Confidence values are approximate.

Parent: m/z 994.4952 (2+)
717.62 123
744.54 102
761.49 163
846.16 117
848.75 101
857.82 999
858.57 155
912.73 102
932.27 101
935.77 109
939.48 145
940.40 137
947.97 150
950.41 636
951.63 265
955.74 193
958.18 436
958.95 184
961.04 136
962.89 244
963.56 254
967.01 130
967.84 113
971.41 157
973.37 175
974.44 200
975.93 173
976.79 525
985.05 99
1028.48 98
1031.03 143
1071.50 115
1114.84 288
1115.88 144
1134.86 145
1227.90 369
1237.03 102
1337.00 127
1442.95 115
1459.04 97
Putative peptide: TVENFAVLGQQGYYDGVK, possible, 60%
Interpreted peaks:
717.62 123 ?
744.54 102 y6 or b7-NH3
761.49 163 b7
846.16 117 ?
848.75 101 ?
857.82 999 b8-NH3
858.57 155 ?
912.73 102 y8-NH3
932.27 101 ?
935.77 109 ?
939.48 145 ?
940.40 137 ?
947.97 150 ?
950.41 636 ?
951.63 265 ?
955.74 193 ?
958.18 436 ?
958.95 184 ?
961.04 136 ?
962.89 244 ?
963.56 254 ?
967.01 130 ?
967.84 113 ?
971.41 157 ?
973.37 175 ?
974.44 200 ?
975.93 173 ?
976.79 525 ?
985.05 99 ?
1028.48 98 ?
1031.03 143 ?
1071.50 115 ?
1114.84 288 y10
1115.88 144 y10 13C
1134.86 145 ?
1227.90 369 y11
1237.03 102 ?
1337.00 127 ?
1442.95 115 ?
1459.04 97 ?

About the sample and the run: The biological material was derived from Selaginella moellendorffii. Conditions of this sample: run type: fraction series; material: green tissue; extract: native protein extract, size exclusion chromatography; fraction: SEC fraction 06. Protein cleavage by trypsin. The spectra were recorded on Orbitrap Fusion Lumos. Fragment masses are of low resolution, good to about 0.5 m/z.